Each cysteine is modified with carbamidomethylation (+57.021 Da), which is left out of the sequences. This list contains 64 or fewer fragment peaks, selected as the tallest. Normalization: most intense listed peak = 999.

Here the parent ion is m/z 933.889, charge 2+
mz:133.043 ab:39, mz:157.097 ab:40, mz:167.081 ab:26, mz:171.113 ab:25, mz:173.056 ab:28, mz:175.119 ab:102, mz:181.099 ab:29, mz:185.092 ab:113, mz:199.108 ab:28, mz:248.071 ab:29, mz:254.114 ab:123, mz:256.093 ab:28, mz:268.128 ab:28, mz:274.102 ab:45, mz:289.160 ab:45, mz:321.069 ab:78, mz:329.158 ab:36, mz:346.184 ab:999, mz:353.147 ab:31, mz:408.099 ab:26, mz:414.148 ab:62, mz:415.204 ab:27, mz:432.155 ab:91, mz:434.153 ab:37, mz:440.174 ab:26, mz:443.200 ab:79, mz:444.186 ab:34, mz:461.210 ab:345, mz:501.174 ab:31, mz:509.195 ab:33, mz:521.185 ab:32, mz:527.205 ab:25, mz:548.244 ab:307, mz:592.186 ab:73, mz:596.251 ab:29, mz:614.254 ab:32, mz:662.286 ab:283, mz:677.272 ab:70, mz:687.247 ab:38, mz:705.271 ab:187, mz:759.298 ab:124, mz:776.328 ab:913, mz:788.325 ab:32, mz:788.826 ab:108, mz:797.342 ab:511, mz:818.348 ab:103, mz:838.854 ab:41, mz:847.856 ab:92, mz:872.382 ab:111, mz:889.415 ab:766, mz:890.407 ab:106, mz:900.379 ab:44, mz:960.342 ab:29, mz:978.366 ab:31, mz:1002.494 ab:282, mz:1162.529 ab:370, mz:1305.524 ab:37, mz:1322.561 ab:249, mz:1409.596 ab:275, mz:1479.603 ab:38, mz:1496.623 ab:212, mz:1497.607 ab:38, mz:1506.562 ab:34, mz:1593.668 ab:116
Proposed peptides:
  GDTPSSCCIINNSN[Deamidated]GNR (0.99)
Modified residues: deamidation on N14
Chemical formula: C70H115N25O31S2
Matched intensity: 89%
Cleavages seen: 15 of 16
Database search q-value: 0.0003
Species: Homo sapiens
Explained peaks:
y1 175.119
y2 289.160
y3 346.184
y4 461.210
y5 548.244
y6 662.286
y7 776.328
y8 889.415
y9 1002.494
y10 1162.529
y11 1322.561
y12 1409.596
y13 1496.623
y14 1593.668
y14^2 797.342
b2 173.056
b3 274.102
b9 978.366
y3-17 329.158
y4-18 443.200
y4-17 444.186
y7-17 759.298
y8-17 872.382
y11-17 1305.524
y13-17 1479.603
y14-17^2 788.826
y15-18^2 838.854
b3-18 256.093
b4-18 353.147
b5-18 440.174
b6-18 527.205
b7-18 687.247
int(PS-28) 157.097
int(PS-18) 167.081
int(TP-28) 171.113
int(TP-18) 181.099
int(PS) 185.092
int(TP) 199.108
int(SC) 248.071
int(CC) 321.069
int(SCC) 408.099
int(PSSC) 432.155
int(CCI) 434.153
int(SCCI) 521.185
int(PSSCC) 592.186
int(PSSCCI) 705.271
imm. C(cam) 133.043

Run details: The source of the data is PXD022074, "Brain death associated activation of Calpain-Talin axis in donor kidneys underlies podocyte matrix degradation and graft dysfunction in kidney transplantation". The sample comes from Homo sapiens. Experimental condition: run type: fraction series; material: kidney cortex biopsy, pooled; fraction: gel slice 17. The peptides come from proteins digested with trypsin. Acquisition was done on Q Exactive HF.